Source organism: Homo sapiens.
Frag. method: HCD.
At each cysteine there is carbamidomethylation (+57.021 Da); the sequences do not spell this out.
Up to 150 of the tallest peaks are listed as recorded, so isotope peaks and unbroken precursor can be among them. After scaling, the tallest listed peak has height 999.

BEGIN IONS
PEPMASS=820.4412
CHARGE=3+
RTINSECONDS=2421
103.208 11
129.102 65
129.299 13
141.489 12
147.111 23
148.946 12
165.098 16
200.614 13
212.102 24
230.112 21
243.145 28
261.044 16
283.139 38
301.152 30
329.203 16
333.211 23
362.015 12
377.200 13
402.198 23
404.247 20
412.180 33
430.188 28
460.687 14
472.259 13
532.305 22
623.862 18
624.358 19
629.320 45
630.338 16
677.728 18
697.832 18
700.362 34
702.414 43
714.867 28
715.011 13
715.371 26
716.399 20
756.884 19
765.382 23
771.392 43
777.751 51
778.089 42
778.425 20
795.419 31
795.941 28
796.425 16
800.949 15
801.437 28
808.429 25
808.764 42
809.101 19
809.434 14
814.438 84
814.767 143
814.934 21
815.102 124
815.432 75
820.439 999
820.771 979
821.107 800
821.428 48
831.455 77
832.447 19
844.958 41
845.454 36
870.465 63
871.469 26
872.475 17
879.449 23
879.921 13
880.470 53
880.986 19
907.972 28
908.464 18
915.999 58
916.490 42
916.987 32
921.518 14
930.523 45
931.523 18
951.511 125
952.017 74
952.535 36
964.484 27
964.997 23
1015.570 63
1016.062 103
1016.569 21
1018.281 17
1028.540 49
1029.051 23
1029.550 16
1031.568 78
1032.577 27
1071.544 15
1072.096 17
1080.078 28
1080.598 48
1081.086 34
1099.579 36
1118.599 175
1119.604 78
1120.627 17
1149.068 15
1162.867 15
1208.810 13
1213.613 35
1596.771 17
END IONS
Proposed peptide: GATAEKAAAVGTANKSTVEGIQASVK
Chance of being right: 0.99
Elemental formula: C103H179N31O38
Calculated mass: 2458.3027 Da
Error: -0.4 ppm
Bonds covered: 22 of 25
Protein match: Vinculin (VCL, P18206)
Residues: 641-666
Precursor neutral mass: 2458.302 Da
Assigned peaks:
  129.10 y1-H2O
  147.11 y1
  212.10 b3-H2O
  230.11 b3
  243.15 int NK
  283.14 b4-H2O
  301.15 b4
  333.21 y3
  377.20 b9-H2O++
  402.20 a5
  404.25 y4
  412.18 b5-H2O
  430.19 b5
  532.31 y5
  623.86 y12++
  624.36 y12++ M+1
  629.32 b7
  700.36 b8
  702.41 y7
  714.87 b16++
  715.37 b16++ M+1
  716.40 y14++
  756.88 b17-NH3++
  765.38 b17++
  771.39 b9
  777.75 y24+++
  778.09 y24+++ M+1
  778.43 y24+++ M+2
  795.42 y16++
  814.44 p-H2O+++
  814.77 p-NH3+++
  815.10 p-NH3+++ M+1
  815.43 p-NH3+++ M+2
  820.44 p+++
  820.77 p+++ M+1
  821.11 p+++ M+2
  831.46 y8
  844.96 y17++
  845.45 y17++ M+1
  870.47 b10
  871.47 b10 M+1
  872.48 b10 M+2
  879.45 b19++
  880.47 y18++
  907.97 b20++
  916.00 y19++
  930.52 y9
  931.52 y9 M+1
  951.51 y20++
  952.02 y20++ M+1
  964.48 b21++
  1015.57 y21++
  1028.54 b12
  1029.55 b12 M+1
  1031.57 y10
  1032.58 y10 M+1
  1080.08 y22++
  1099.58 b13
  1118.60 y11
  1119.60 y11 M+1
  1213.61 b14